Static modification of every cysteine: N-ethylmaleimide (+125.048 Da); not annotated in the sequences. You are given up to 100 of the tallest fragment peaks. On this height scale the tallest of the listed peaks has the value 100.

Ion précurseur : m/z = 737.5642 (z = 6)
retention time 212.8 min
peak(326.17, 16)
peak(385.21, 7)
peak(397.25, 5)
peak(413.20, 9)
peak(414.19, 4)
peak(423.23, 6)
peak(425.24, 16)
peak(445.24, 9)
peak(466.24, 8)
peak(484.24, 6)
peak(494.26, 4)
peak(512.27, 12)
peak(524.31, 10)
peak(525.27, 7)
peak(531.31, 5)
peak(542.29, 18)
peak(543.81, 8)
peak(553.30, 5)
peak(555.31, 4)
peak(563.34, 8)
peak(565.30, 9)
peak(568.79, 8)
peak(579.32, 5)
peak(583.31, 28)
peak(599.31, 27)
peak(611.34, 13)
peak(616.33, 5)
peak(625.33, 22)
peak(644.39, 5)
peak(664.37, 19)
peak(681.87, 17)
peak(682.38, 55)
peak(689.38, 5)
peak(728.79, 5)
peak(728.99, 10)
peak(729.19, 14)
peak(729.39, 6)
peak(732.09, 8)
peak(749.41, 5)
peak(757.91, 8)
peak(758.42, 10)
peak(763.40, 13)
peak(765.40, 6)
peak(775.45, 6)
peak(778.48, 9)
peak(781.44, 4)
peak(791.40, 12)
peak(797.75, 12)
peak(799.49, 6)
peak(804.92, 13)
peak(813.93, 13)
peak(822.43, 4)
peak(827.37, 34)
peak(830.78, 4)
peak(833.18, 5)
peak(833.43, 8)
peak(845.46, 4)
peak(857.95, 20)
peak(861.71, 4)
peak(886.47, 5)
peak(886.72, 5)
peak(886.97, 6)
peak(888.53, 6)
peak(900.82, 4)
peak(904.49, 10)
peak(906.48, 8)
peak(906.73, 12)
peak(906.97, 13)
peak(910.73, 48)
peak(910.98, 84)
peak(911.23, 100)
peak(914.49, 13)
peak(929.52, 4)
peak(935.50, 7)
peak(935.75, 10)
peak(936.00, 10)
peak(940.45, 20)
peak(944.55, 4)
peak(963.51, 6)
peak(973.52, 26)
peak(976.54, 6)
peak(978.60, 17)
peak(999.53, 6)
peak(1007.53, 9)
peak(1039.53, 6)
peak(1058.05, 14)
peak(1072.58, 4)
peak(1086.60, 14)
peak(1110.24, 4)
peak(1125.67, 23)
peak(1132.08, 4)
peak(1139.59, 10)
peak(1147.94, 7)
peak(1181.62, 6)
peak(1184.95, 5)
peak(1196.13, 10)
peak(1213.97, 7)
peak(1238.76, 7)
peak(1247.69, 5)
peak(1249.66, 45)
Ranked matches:
* VASPDIVVPTLDTVRHESLLYTWLAEHKPLVLCGPPGSGK 99%
Modifications: only the fixed ones
Error: +2.6 ppm
Bonds covered: 22 of 39
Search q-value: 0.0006
Protein match: Dynein heavy chain, cytoplasmic (Dhc64C, P37276)
Location: 2547-2586
Protein's organism: Drosophila melanogaster
Measured neutral mass: 4419.342 Da
Identified fragments: 445.24: y5; 542.29: y6; 599.31: y7; 827.37: y8; 414.19: y8++; 940.45: y9; 1039.53: y10; 1249.66: y12; 625.33: y12++; 689.38: y13++; 757.91: y14++; 822.43: y15++; 857.95: y16++; 914.49: y17++; 1007.53: y18++; 1058.05: y19++; 1139.59: y20++; 1196.13: y21++; 797.75: y21+++; 1110.24: y29+++; 1147.94: y30+++; 1181.62: y31+++; 1213.97: y32+++; 583.31: b6; 682.38: b7; 781.44: b8; 616.33: y12-H2O++; 565.30: b6-H2O; 664.37: b7-H2O; 906.48: b17-H2O++; 906.97: b17-NH3++; 555.31: a6; 326.17: int(PDI); 397.25: int(VVPT); 413.20: int(SPDI); 425.24: int(PDIV); 466.24: int(AEHK); 524.31: int(PDIVV)

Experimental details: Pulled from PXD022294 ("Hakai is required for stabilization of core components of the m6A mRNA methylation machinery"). The sample was sourced from Drosophila melanogaster. Sample conditions: strain: S2R+; material: cells; genotype: control knockdown (lacZ dsRNA). Enzymatic digestion was performed using trypsin. Fragment spectra were generated by HCD and measured on Q Exactive Plus.